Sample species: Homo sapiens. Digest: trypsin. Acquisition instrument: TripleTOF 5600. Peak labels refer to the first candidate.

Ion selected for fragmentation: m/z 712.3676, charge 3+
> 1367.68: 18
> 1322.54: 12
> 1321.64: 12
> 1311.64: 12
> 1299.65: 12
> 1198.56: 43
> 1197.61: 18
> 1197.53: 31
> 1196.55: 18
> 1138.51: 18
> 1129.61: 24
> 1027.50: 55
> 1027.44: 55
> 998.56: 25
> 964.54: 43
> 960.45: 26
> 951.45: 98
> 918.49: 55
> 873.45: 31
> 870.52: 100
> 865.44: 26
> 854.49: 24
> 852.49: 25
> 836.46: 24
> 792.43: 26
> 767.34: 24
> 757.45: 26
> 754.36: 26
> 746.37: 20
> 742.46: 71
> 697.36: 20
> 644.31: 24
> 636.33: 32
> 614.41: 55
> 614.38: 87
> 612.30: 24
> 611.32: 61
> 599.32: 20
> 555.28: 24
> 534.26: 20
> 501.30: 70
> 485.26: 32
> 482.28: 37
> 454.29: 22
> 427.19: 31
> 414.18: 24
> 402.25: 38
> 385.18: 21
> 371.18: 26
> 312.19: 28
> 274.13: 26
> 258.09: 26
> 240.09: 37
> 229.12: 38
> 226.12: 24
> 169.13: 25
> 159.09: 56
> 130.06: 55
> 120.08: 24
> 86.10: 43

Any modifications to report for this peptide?
No.

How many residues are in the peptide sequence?
Its length is 17 residues.

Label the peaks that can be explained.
{"y3": 402.25, "y5": 614.41, "y6": 742.46, "y7": 870.52, "y8": 998.56, "b4": 482.28, "b5": 611.32, "b8": 951.45, "a2": 169.13, "immonium L/I": 86.10, "immonium W": 159.09}

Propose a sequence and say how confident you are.
VPVWEPQDWQQQLVNIR - almost certain

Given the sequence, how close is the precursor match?
The m/z should be 712.3726 in theory, so the error is -7.0 ppm.

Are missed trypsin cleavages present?
None.

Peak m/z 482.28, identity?
At m/z 482.28: b4, corresponding to the first 4 residues (VPVW), charge 1+.